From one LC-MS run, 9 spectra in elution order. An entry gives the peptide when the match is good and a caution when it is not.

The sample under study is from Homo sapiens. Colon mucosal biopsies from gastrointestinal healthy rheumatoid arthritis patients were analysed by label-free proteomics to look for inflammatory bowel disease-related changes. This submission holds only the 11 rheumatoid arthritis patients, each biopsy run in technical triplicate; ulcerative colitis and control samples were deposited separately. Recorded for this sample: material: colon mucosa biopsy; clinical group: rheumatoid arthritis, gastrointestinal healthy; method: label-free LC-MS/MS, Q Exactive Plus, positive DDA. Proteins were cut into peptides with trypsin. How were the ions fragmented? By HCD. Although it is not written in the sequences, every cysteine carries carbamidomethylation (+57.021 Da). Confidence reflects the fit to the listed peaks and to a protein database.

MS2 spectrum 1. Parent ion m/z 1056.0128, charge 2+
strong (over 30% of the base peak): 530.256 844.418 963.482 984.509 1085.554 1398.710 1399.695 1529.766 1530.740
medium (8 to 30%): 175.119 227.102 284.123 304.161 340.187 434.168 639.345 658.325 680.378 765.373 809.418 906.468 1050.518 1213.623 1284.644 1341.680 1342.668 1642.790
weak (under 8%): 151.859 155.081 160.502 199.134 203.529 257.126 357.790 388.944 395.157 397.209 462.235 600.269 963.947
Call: GQGPELMGGAQTPTKQPEER, probability 99%
Peak assignments: y1 (175.119); y2 (304.161); y4 (530.256); y5 (658.325); y8 (984.509); y9 (1085.554); y10 (1213.623); y11 (1284.644); y12 (1341.680); y13 (1398.710); y14 (1529.766); y14 2+ (765.373); y15 (1642.790); y18 2+ (963.482); int. GP (155.081); int. PE (227.102); int. GAQ (257.126); int. GPE (284.123); int. PEL (340.187); int. GPEL (397.209)

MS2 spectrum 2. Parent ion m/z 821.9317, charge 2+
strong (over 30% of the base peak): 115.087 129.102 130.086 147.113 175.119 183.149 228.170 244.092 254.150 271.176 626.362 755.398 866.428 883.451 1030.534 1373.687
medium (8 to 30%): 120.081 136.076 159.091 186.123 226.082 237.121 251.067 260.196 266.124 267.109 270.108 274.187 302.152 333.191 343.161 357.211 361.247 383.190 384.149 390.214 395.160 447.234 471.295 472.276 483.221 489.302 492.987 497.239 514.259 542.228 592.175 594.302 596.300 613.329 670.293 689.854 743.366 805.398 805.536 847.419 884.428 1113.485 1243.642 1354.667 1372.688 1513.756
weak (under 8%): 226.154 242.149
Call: LR[Deamidated]ENVFQEHQTLK, probability 99%
Peak assignments: y1 (147.113); y2 (260.196); y3 (361.247); y4 (489.302); y5 (626.362); y6 (755.398); y7 (883.451); y8 (1030.534); y10 (1243.642); y11 (1372.688); b2 (271.176); b4 (514.259); b5 (613.329); y1-H2O (129.102); y1-NH3 (130.086); y4-H2O (471.295); y4-NH3 (472.276); y7-NH3 (866.428); y11-H2O (1354.667); b2-NH3 (254.150); b3-NH3 (383.190); b4-NH3 (497.239); b5-NH3 (596.300); b6-NH3 (743.366); int. EN-H2O (226.082); int. EN (244.092); int. HQ (266.124); int. EH (267.109); int. ENV (343.161); Imm-F (120.081)

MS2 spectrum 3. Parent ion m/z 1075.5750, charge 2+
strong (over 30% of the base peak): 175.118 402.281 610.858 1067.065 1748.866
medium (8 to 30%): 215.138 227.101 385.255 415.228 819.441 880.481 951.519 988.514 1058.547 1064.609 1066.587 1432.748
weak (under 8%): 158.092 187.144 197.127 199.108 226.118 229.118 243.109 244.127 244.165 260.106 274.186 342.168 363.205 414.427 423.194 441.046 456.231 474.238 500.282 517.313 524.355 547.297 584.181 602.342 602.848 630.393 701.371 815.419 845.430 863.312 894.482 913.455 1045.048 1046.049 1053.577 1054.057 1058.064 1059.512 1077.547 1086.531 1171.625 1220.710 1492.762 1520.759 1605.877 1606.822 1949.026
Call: LTMQNLNDRLASYLDKVR, probability 50%; else ITMQNLNDRLASYLDKVR, probability 50%
Mass alone cannot separate the I and L versions.
Peak assignments (best match): y1 (175.118); y2 (274.186); y3 (402.281); y4 (517.313); y5 (630.393); y7 (880.481); y8 (951.519); y9 (1064.609); y10 (1220.710); y10 2+ (610.858); b2 (215.138); b4 (474.238); b6 (701.371); b7 (815.419); b9 (1086.531); b13 (1520.759); b15 (1748.866); b17 2+ (988.514); y1-NH3 (158.092); y3-NH3 (385.255); y4-NH3 (500.282); y10-NH3 2+ (602.342); y12-NH3 (1432.748); y15-NH3 2+ (894.482); b2-H2O (197.127); b4-H2O (456.231); a2 (187.144); a9 (1058.547); a13 (1492.762); precursor-NH3 2+ (1067.065); int. LD (229.118); int. QN (243.109); int. DK (244.127); int. MQ (260.106); y10-NH3 2+ M+1 (602.848)

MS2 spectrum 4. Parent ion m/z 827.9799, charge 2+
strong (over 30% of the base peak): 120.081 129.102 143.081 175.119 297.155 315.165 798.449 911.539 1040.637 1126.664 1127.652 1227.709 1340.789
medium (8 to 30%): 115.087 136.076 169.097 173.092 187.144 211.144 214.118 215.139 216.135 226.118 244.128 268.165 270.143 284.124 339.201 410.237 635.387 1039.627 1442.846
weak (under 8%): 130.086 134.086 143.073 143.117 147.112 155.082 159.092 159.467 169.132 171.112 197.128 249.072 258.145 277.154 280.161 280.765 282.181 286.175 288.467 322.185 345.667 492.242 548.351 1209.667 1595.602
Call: AAATLTSKLYSLLFR, probability 99%
Peak assignments: y1 (175.119); y2 (322.185); y4 (548.351); y5 (635.387); y6 (798.449); y7 (911.539); y8 (1039.627); y9 (1126.664); y10 (1227.709); y11 (1340.789); b2 (143.081); b3 (214.118); b4 (315.165); b4-H2O (297.155); b5-H2O (410.237); a2 (115.087); int. AT-H2O (155.082); int. AT (173.092); int. TL-CO (187.144); int. TL-H2O (197.128); int. TL (215.139); int. SK (216.135); int. AAT-H2O (226.118); int. AAT (244.128); int. ATL-H2O (268.165); int. LY (277.154); int. ATL (286.175); Imm-F (120.081); Imm-Y (136.076); y8 M+1 (1040.637)

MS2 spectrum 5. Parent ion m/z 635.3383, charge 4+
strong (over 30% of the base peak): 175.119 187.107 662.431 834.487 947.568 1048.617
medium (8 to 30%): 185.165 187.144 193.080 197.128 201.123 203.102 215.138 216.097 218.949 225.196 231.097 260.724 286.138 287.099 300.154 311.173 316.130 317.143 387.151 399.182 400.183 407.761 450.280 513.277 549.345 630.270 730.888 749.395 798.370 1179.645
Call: SVTELNGDIITNTMTLGDIVFKR as its M+1 isotope, probability 85%
Peak assignments: y1 (175.119); y3 (450.280); y4 (549.345); y5 (662.431); y7 (834.487); y8 (947.568); y9 (1048.617); y10 (1179.645); b2 (187.107); b4-H2O (399.182); b8-H2O (798.370); int. IT-CO (187.144); int. IT-H2O (197.128); int. VT (201.123); int. TE-CO (203.102); int. IT (215.138); int. TN (216.097); int. TE (231.097); int. GDI (286.138); int. NGD (287.099); int. TNT (317.143); int. LNGD (400.183)

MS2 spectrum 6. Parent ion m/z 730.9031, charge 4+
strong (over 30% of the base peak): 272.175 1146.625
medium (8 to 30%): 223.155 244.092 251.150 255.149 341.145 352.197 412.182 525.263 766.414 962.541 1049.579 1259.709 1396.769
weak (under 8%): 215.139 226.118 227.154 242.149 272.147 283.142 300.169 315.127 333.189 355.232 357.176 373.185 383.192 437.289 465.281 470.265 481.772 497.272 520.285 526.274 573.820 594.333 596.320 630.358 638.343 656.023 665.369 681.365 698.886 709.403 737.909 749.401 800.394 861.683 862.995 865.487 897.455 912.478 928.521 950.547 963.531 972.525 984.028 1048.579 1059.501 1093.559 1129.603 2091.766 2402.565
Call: WLPAGDALLQMITIHLPSPVTAQKYR as its M+1 isotope, probability 90%
Peak assignments: y4 (594.333); y5 (665.369); y5 2+ (333.189); y6 (766.414); y7 (865.487); y8 (962.541); y8 2+ (481.772); y9 (1049.579); y10 (1146.625); y10 2+ (573.820); y11 (1259.709); y11 2+ (630.358); y12 (1396.769); y12 2+ (698.886); y18 2+ (1048.579); b2 (300.169); y6-NH3 (749.401); y10-NH3 (1129.603); a2 (272.175); int. IT (215.139); int. IH-CO (223.155); int. PAG (226.118); int. LQ (242.149); int. AGD (244.092); int. IH (251.150); int. AGDA (315.127); int. PAGD (341.145); int. TIH (352.197); int. LLQ (355.232); int. GDAL (357.176); int. PAGDA (412.182); int. ITIH (465.281); int. PVTAQ (497.272); int. PAGDAL (525.263)

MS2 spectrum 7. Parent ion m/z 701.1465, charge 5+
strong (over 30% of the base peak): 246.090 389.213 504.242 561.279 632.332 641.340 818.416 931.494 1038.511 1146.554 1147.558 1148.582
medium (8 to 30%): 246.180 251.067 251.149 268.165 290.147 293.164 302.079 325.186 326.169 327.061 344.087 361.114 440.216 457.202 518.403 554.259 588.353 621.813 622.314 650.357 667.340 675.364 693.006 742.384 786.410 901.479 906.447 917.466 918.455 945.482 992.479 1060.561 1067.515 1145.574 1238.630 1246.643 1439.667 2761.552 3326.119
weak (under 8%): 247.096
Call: NMDPLNDNIATLLHQSSDKFVSELWKDVDR as its M+1 isotope, probability 60%; else NMDPLN[Deamidated]DNIATLLHQSSDKFVSELWKDVDR, probability 15%; else NMDPLNDN[Deamidated]IATLLHQSSDKFVSELWKDVDR, probability 15%
Peak assignments (best match): y2 (290.147); y3 (389.213); y4 (504.242); y5 (632.332); y6 (818.416); y7 (931.494); y8 (1060.561); y9 (1147.558); y10 (1246.643); y17 2+ (1038.511); b2 (246.090); b3 (361.114); b3-NH3 (344.087); int. PLN (325.186); int. DPL (326.169); int. DPLN (440.216); int. LNDN (457.202); int. PLNDN (554.259); int. PLNDNI (667.340)

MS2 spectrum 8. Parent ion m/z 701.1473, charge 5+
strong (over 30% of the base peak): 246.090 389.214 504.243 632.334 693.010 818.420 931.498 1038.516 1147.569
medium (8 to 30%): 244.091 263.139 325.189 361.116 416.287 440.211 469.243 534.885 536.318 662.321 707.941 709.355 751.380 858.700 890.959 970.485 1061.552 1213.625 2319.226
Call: NMDPLNDNIATLLHQSSDKFVSELWKDVDR as its M+1 isotope, probability 80%; else NMDPLNDN[Deamidated]IATLLHQSSDKFVSELWKDVDR, probability 5%; else NMDPLN[Deamidated]DNIATLLHQSSDKFVSELWKDVDR, probability 5%
Peak assignments (best match): y3 (389.214); y4 (504.243); y5 (632.334); y6 (818.420); y7 (931.498); y9 (1147.569); y17 2+ (1038.516); b2 (246.090); b3 (361.116); int. PLN (325.189); int. DPLN (440.211)

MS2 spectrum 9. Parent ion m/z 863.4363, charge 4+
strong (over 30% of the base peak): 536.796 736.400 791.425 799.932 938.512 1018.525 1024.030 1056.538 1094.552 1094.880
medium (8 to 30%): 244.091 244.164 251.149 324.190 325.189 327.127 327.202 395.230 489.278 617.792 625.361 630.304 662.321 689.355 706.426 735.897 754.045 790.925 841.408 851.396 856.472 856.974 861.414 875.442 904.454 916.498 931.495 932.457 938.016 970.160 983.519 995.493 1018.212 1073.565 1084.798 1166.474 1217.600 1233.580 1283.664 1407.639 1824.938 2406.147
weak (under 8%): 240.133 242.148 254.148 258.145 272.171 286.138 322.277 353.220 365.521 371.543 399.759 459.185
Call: APNDFNLRDFNVGDYIQAVLDRNLAENISR as its M+1 isotope, probability 85%
Peak assignments: y4 (489.278); y6 (689.355); y8 (916.498); y9 2+ (536.796); y13 2+ (735.897); y14 2+ (799.932); y15 2+ (856.472); y16 2+ (938.016); y18 2+ (1024.030); y19 2+ (1073.565); y27 3+ (1056.538); y28 3+ (1094.552); y11-NH3 (1283.664); y14-H2O 2+ (790.925); y14-NH3 2+ (791.425); int. PND (327.127); y13 2+ M+1 (736.400); y15 2+ M+1 (856.974); y16 2+ M+1 (938.512); y28 3+ M+1 (1094.880)